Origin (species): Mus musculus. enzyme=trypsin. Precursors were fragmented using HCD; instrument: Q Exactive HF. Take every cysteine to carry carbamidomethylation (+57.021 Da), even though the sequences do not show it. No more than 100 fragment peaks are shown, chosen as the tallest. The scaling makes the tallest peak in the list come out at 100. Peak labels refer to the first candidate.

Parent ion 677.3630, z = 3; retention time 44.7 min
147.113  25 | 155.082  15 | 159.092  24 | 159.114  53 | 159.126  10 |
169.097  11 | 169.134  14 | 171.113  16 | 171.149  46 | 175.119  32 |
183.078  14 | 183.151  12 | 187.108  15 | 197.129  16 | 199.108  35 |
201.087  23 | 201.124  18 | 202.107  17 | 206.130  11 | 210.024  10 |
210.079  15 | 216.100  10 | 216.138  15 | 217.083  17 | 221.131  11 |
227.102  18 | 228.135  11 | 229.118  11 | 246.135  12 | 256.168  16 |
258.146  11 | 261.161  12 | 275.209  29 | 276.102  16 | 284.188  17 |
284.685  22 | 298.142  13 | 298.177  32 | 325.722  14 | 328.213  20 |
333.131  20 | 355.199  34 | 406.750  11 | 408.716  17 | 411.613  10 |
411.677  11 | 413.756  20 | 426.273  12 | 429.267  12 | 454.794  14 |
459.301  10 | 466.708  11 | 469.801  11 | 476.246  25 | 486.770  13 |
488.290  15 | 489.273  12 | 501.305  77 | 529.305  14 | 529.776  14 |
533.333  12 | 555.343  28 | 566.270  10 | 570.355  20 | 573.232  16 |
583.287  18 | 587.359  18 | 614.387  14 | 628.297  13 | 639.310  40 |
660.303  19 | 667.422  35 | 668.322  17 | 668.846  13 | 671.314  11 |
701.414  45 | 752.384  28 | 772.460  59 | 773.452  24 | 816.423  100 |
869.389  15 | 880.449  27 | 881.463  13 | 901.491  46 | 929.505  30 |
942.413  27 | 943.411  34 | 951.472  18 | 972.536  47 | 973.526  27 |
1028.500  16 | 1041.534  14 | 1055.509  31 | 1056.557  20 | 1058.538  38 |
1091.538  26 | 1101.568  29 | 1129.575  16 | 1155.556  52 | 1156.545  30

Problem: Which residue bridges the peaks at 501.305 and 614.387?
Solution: It works out to 113.082, which fits leucine or isoleucine (L/I) (residue mass 113.084).

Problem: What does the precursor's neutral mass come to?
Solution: It comes to 2029.067 Da, via (m/z − 1.00728) × 3.

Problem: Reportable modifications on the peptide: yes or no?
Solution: No, none.

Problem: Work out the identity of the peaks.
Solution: 147.11 = y1; 275.21 = y2; 501.31 = y4; 614.39 = y5; 701.41 = y6; 772.46 = y7; 901.49 = y8; 972.54 = y9; 486.77 = y9^2; 1101.57 = y10; 488.29 = b4; 587.36 = b5; 816.42 = b7; 408.72 = b7^2; 929.51 = b8; 1058.54 = b9; 529.78 = b9^2; 1129.58 = b10; 1041.53 = b9-NH3; 298.18 = int. SLP; 355.20 = int. PEK

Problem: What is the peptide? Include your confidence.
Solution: KPYVVNDLEAEASLPEKK
Estimated probability: 99%

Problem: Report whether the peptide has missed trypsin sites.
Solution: Number missed: 1, directly after K17.

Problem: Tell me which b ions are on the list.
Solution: b4, b5, b7, b8, b9 and b10.

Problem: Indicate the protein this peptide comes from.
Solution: Nucleolar protein 16 (Nop16, Q9CPT5), residues 90 to 107.